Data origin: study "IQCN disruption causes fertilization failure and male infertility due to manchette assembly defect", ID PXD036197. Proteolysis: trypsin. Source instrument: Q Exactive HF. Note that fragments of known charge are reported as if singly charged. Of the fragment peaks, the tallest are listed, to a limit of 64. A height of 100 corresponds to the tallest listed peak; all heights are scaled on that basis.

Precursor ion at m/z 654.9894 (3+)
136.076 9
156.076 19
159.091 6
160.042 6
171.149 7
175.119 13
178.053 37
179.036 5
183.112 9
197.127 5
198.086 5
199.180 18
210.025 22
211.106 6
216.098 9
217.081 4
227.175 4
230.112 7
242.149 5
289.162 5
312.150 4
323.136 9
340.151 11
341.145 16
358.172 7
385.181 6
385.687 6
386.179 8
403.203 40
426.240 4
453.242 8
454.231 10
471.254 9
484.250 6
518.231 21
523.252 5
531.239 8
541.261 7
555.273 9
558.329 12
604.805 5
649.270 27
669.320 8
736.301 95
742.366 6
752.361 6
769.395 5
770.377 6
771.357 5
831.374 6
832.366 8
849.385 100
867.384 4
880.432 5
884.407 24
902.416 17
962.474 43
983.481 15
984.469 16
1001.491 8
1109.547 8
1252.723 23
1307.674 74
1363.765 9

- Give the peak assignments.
  175.119: y1
289.162: y2
403.203: y3
518.231: y4
649.270: y5
736.301: y6
849.385: y7
962.474: y8
230.112: b2
358.172: b3
471.254: b4
902.416: b8
1001.491: b9
386.179: y3-NH3
831.374: y7-H2O
832.366: y7-NH3
341.145: b3-NH3
453.242: b4-H2O
454.231: b4-NH3
541.261: b5-NH3
669.320: b6-H2O
771.357: b7-NH3
884.407: b8-H2O
983.481: b9-H2O
984.469: b9-NH3
198.086: TN-H2O internal
199.180: IL-CO internal
216.098: TN internal
217.081: SE internal
227.175: IL internal
242.149: QI internal

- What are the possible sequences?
  QTQISETNVILSMDNNR (confident, 99%)

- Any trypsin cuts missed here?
  No, none.